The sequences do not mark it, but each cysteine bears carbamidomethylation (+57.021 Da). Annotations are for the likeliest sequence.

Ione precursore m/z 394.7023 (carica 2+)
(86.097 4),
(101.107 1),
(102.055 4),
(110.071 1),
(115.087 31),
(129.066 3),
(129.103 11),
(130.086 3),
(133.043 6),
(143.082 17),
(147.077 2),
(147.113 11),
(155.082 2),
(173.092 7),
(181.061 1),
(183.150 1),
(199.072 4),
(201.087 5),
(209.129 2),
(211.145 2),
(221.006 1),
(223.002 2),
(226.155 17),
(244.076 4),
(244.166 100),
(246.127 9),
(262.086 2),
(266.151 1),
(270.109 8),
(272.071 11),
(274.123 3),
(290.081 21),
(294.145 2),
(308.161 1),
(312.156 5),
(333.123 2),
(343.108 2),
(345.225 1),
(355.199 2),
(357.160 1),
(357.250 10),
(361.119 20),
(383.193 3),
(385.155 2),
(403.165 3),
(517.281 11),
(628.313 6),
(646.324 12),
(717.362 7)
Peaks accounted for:
86.097: Imm-L/I
101.107: Imm-K
102.055: Imm-E
115.087: a2
129.103: y1-H2O
130.086: y1-NH3
133.043: Imm-C(cam)
143.082: b2
147.113: y1
173.092: internal AE-CO
183.150: internal LP-CO
201.087: internal AE
211.145: internal LP
226.155: y2-H2O
244.166: y2
246.127: internal CL-CO
262.086: internal EC-CO
272.071: internal EC-H2O
274.123: internal CL
290.081: internal EC
343.108: internal AEC-H2O
357.250: y3
361.119: internal AEC
385.155: internal ECL-H2O
403.165: internal ECL
517.281: y4
628.313: y5-H2O
646.324: y5
717.362: y6
Candidate sequences:
1) AAECLPK (confidence 99%)
Explained intensity: 88%; Cleavages seen: 6 of 6; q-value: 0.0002; From protein: NADH dehydrogenase [ubiquinone] iron-sulfur protein 3, mitochondrial (nuo-2, Q86NC2); Residues: 62-68; Organism: Caenorhabditis elegans; Neutral mass: 787.390 Da; Termini: one end was not made by the enzyme; Order taken from the database: none

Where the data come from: The sample under study is from Caenorhabditis elegans. enzyme=chymotrypsin.